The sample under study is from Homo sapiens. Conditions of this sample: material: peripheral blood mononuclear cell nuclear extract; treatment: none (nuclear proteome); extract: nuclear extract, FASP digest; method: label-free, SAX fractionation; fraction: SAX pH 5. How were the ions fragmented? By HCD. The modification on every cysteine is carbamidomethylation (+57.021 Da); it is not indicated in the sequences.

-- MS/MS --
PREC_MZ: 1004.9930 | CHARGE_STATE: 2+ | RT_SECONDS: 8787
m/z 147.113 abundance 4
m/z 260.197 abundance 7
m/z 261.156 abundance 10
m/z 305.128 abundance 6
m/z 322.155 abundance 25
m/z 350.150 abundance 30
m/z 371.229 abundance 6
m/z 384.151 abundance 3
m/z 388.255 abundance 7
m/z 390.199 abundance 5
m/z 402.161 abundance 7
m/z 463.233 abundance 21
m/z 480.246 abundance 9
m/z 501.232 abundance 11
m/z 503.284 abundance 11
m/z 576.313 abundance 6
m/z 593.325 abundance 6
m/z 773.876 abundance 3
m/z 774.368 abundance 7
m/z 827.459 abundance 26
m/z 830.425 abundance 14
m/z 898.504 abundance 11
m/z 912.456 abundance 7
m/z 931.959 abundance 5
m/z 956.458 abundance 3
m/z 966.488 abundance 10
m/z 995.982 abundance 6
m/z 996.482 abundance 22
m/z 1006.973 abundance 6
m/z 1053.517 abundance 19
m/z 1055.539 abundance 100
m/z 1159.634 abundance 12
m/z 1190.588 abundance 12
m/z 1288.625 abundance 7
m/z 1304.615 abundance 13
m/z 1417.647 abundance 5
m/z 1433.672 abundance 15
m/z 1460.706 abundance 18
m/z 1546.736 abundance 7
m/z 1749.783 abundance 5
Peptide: WYLIENHSNTSFEQLK 99%
Calculated mass: 2007.9690 Da
Precursor mass error: +1.2 ppm
Share of listed intensity explained: 46%
Species: Homo sapiens
Precursor neutral mass: 2007.971 Da
Residues the ladder does not order: W1-Y2, N9-E13
What each peak is:
* 147.113 = y1
* 260.197 = y2
* 388.255 = y3
* 966.488 = y8
* 1053.517 = y9
* 1190.588 = y10
* 1304.615 = y11
* 1433.672 = y12
* 1546.736 = y13
* 773.876 = y13(2+)
* 830.425 = y14(2+)
* 350.150 = b2
* 463.233 = b3
* 576.313 = b4
* 956.458 = b7
* 1749.783 = b14
* 371.229 = y3-NH3
* 322.155 = a2
* 995.982 = precursor-H2O(2+)
* 996.482 = precursor-NH3(2+)